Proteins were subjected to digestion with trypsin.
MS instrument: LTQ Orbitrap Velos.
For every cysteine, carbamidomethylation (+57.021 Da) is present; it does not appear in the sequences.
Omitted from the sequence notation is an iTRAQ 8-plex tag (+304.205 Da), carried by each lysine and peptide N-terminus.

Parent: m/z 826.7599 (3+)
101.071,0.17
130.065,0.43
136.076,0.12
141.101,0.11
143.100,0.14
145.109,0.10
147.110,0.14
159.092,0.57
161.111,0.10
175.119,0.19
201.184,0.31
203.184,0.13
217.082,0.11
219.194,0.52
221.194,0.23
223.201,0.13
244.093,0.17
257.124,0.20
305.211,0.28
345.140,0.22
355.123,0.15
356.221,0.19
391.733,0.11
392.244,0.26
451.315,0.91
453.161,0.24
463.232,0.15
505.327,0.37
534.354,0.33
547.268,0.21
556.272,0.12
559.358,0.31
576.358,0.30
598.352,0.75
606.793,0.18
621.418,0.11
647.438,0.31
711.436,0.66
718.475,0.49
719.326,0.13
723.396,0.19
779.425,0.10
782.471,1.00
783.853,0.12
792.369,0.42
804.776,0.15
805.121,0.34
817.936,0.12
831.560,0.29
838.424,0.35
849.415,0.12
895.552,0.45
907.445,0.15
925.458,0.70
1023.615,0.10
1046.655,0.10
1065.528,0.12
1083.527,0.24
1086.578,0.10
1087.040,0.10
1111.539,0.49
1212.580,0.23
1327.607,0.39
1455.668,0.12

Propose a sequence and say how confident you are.
1. SIAM(ox)DSWTDQQLALM(ox)K [99%]

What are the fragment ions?
y1 (451.315), y2 (598.352), y3 (711.436), y3²⁺ (356.221), y4 (782.471), y5 (895.552), y6 (1023.615), b1 (392.244), b2 (505.327), b3 (576.358), b4 (723.396), b5 (838.424), b6 (925.458), b7 (1111.539), b8 (1212.580), b9 (1327.607), b10 (1455.668), y2-CH4SO (534.354), y3-CH4SO (647.438), y4-CH4SO (718.475), y5-CH4SO (831.560), b6-H2O (907.445), TD internal (217.082), DQ internal (244.093), QQ internal (257.124), TDQ internal (345.140), immonium Q (101.071), immonium W (159.092), intact tag (305.211)

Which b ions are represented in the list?
b1, b2, b3, b4, b5, b6, b7, b8, b9 and b10.

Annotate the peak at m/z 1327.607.
The ion b9 gives the peak at m/z 1327.607; it corresponds to the first 9 residues (SIAMDSWTD), charge 1+.

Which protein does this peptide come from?
Arf-GAP domain-containing protein (PHATRDRAFT_7988, B7GES2), residues 45 to 60.